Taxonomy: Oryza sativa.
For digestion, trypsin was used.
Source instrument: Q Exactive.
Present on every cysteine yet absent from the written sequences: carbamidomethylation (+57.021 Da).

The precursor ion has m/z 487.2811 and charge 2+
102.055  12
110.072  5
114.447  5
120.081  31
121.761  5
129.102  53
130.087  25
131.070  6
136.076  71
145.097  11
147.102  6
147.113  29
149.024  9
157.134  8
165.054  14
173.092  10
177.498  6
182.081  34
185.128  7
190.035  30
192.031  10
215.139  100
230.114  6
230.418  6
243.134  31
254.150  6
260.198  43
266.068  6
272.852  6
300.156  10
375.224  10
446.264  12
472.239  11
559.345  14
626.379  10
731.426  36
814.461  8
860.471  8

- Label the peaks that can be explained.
  - y(1) +K, 147.113
- y(2) +L, 260.198
- y(3) +D, 375.224
- y(4) +A, 446.264
- y(5) +L, 559.345
- y(7) +TA, 731.426
- y(8) +E, 860.471
- b(2) +LE, 243.134
- y(1)-H2O, 129.102
- y(1)-NH3, 130.087
- a(2), 215.139
- internal-TA-CO, 145.097
- internal-AL-CO, 157.134
- internal-TA, 173.092
- internal-AL, 185.128
- internal-LAD, 300.156
- Imm-E, 102.055

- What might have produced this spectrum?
  1. LETALADLK: almost certain

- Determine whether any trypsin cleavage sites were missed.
  No site was missed.

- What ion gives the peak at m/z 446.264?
  The peak at m/z 446.264 is the ion y(4), which here means the last 4 residues (ADLK), charge 1+.

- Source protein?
  Tubulin-specific chaperone A (P0643F09.19-1, Q6K6A8), residues 69 to 77 (shared; other genes: 1).

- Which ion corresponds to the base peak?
  The peak at m/z 215.139 is the ion a(2), which here means the first 2 residues (LE), charge 1+, minus CO.